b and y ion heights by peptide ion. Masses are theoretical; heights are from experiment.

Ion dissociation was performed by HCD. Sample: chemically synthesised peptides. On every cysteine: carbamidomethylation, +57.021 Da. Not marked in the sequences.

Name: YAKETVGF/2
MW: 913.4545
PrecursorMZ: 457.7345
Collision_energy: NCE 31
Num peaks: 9
166.086 100 y1
223.108 68 y2
235.108 8 b2
492.245 9 b4
593.293 11 b5
680.361 17 y6
692.361 7 b6
749.383 3 b7
751.398 16 y7

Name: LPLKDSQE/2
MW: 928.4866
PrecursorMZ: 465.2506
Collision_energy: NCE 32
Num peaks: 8
148.060 30 y1
211.144 23 b2
276.119 4 y2
408.709 100 y7++
606.273 42 y5
719.357 54 y6
782.441 4 b7
816.410 62 y7

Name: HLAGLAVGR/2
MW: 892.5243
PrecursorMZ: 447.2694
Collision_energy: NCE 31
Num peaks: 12
175.119 5 y1
232.140 1 y2
251.150 42 b2
322.187 2 b3
331.209 2 y3
402.246 4 y4
492.293 1 b5
515.330 2 y5
563.330 1 b6
572.352 19 y6
643.389 100 y7
756.473 40 y8